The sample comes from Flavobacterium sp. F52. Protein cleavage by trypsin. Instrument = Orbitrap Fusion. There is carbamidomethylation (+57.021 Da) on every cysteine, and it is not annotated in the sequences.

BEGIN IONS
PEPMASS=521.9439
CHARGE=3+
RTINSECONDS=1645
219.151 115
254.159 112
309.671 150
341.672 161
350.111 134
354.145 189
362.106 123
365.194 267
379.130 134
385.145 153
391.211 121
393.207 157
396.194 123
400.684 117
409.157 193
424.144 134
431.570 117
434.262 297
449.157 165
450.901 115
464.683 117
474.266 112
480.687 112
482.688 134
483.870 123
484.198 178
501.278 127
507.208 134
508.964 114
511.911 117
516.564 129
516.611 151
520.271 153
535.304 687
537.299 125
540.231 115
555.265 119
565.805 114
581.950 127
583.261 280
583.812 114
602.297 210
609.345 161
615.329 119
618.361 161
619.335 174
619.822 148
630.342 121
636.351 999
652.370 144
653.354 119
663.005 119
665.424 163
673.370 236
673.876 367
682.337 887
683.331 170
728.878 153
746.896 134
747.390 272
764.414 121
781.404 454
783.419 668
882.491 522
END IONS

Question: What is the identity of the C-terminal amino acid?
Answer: That is lysine (K).

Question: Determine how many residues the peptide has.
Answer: Residue count: 15.

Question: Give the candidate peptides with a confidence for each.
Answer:
1. AM[Oxidation]GAHVVVFTTSLSK: secure

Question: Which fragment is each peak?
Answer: 434.262 is y4, 535.304 is y5, 636.351 is y6, 783.419 is y7, 882.491 is y8, 609.345 is y11(2+), 673.370 is y13(2+), 746.896 is y14(2+), 484.198 is b5, 583.261 is b6, 682.337 is b7, 341.672 is b7(2+), 781.404 is b8, 391.211 is b8(2+), 619.335 is y6-NH3, 309.671 is y6-H2O(2+), 365.194 is int. GAHV, 673.876 is y13(2+) 13C

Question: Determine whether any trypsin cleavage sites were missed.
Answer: There are none.

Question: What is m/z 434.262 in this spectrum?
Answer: That peak, m/z 434.262, is y4: the last 4 residues (SLSK), charge 1+.